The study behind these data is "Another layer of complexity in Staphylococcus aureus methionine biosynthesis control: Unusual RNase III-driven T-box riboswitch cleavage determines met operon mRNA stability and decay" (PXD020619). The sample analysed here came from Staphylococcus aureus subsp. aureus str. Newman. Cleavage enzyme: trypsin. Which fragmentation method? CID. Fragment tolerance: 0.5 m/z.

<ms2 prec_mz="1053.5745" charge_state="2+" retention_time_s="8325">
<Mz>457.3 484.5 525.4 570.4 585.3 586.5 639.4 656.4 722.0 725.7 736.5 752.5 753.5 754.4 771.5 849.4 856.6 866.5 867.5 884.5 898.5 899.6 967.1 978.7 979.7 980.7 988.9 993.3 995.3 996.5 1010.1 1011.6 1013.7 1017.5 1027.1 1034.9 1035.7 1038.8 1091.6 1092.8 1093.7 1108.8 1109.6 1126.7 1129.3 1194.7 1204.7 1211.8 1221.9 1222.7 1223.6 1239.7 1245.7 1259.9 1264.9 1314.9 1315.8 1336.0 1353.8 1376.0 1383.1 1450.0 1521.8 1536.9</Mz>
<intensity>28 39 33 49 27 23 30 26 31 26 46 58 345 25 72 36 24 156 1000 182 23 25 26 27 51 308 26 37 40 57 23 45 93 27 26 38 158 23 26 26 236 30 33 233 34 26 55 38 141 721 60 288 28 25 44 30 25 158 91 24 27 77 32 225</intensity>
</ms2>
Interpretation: LDLDISNIELINPATSELK[+8.0142]
Probability correct: 99%
Other possibilities: none
Modifications: a heavy SILAC label on K19; Mass error: -0.1 ppm; Bonds covered: 12 of 18; Organism: Staphylococcus aureus; Residues whose order the peaks leave open: L1-D4, S16-K19
Marked peaks: 457.3 b4 | 484.5 y4 | 570.4 b5 | 585.3 y5 | 656.4 y6 | 736.5 y7-17 | 753.5 y7 | 771.5 b7 | 856.6 a8 | 866.5 b8-18 | 867.5 y8 | 884.5 b8 | 980.7 y9 | 996.5 b9-17 | 1013.7 b9 | 1093.7 y10 | 1108.8 b10-18 | 1126.7 b10 | 1204.7 y11-18 | 1211.8 a11 | 1221.9 b11-18 | 1222.7 y11 | 1223.6 y11 13C | 1239.7 b11 | 1336.0 y12 | 1353.8 b12 | 1450.0 y13 | 1521.8 b14 | 1536.9 y14